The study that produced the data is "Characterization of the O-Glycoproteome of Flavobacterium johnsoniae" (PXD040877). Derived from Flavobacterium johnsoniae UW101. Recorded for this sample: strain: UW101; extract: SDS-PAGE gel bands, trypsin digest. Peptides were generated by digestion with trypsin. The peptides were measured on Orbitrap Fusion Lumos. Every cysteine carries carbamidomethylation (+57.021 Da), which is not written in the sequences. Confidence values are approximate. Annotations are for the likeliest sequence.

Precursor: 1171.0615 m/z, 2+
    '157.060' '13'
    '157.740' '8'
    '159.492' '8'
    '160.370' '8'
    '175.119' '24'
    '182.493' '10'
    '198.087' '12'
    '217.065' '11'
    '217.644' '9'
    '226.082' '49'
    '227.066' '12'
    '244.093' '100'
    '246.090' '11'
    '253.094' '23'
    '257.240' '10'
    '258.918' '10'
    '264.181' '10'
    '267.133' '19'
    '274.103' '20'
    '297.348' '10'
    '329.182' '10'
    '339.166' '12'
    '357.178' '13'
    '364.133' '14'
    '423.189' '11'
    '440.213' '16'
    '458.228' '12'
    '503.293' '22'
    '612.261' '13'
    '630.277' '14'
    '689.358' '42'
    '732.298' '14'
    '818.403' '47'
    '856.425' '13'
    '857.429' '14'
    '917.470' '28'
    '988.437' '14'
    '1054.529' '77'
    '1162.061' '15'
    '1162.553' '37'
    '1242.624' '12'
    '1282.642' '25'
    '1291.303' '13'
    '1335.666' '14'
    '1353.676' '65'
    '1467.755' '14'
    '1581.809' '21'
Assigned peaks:
mz,ion
175.12,y1
503.29,y4
689.36,y6
818.40,y7
917.47,y8
1054.53,y9
1282.64,y11
1353.68,y12
856.43,y15++
244.09,b2
357.18,b3
458.23,b4
630.28,b6
988.44,b9
1335.67,y12-H2O
226.08,b2-H2O
227.07,b2-NH3
339.17,b3-H2O
440.21,b4-H2O
612.26,b6-H2O
329.18,a3
1162.06,parent-H2O++
1162.55,parent-NH3++
246.09,int. MN
253.09,int. DH
274.10,int. TGD
Leading candidate: [+42.0106]-SNITGDMNIAIDHVEGELTNR 0.90
Mods: acetylation on the N-terminus; Formula: C96H157N29O37S; Precursor error: +2.9 ppm; Matched intensity: 75%; From protein: T9SS type A sorting domain-containing protein (Fjoh_3108, A5FF99); Location: 131-151; Taxon: Flavobacterium johnsoniae; Neutral mass: 2340.108 Da; Order taken from the database: S1-N2, G5-D6, M7-I9, I11-D12, G16-E17, L18-N20